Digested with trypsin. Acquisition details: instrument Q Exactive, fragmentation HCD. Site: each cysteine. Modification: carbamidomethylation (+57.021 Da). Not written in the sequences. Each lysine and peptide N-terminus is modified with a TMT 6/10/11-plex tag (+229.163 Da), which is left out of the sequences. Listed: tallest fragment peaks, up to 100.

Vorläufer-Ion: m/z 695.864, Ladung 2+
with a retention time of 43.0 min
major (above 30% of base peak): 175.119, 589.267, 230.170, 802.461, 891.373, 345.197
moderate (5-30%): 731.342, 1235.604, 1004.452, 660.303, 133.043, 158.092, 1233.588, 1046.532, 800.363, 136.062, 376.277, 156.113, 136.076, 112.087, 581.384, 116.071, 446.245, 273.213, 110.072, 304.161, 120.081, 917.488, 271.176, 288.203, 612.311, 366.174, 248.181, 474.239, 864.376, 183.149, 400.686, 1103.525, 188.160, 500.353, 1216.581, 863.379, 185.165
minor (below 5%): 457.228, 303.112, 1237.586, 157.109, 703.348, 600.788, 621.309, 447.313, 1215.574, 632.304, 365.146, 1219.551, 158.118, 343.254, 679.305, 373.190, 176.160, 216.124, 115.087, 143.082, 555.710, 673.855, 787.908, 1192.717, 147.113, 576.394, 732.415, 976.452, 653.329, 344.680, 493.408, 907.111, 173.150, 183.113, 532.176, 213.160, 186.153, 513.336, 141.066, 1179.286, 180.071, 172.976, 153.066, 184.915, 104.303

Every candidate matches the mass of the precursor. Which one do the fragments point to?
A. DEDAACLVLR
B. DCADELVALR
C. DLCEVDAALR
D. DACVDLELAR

Answer A: DEDAACLVLR. Matched b and y ions stand at 14 for A, 5 for B, 5 for C and 3 for D.

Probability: 0.99
Peak assignments: y1 175.119, b3 589.267, whole tag 230.170, y7 802.461, b6 891.373, b1 345.197, b5 731.342, b7 1004.452, b4 660.303, imm(C(cam)) 133.043, y1-NH3 158.092, y9 1046.532, imm(R-NH3) 112.087, a2 446.245, y8 917.488, y2-NH3 271.176, y2 288.203, b2 474.239, b8 1103.525, y4 500.353, a6 863.379, internal LV-CO 185.165, internal AAC 303.112, y1-H2O 157.109, a5 703.348, internal CLV 373.190, internal AA-CO 115.087, internal AA 143.082, internal LV 213.160